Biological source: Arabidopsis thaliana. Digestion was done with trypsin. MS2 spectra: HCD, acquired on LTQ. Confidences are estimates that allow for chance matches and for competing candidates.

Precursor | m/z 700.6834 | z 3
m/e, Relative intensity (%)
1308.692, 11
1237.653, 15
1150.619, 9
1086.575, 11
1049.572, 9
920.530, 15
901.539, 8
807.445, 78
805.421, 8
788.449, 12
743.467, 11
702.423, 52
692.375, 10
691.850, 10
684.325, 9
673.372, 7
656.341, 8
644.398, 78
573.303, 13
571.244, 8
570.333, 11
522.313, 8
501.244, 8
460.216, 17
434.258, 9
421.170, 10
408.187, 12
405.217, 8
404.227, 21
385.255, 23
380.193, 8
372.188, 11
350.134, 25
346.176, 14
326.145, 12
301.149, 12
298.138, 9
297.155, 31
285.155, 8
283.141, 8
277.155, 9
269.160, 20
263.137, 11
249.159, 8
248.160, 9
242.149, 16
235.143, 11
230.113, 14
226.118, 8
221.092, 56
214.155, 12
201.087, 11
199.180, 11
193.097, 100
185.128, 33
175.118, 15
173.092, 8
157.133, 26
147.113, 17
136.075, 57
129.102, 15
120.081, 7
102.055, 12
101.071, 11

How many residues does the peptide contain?
Number of residues: 20.

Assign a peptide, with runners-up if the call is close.
GYEAATQAASTELPSTHPIR
Conf.: almost certain
Competing matches: none in contention

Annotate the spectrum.
175.118 → y1
385.255 → y3
522.313 → y4
807.445 → y7
404.227 → y7^2+
920.530 → y8
1049.572 → y9
1150.619 → y10
1237.653 → y11
1308.692 → y12
221.092 → b2
350.134 → b3
421.170 → b4
193.097 → a2
173.092 → internal AT
201.087 → internal EA
230.113 → internal TQ
283.141 → internal ATQ-H2O
301.149 → internal ATQ
326.145 → internal STH
372.188 → internal AATQ
101.071 → Imm-Q
102.055 → Imm-E
136.075 → Imm-Y

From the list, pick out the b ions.
b2, b3 and b4.

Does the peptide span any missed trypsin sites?
There are none.

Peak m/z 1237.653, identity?
For m/z 1237.653, the assignment is y11: the last 11 residues (STELPSTHPIR), charge 1+.

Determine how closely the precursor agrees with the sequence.
The calculated m/z comes out at 700.6834, for an error of 0.0 ppm.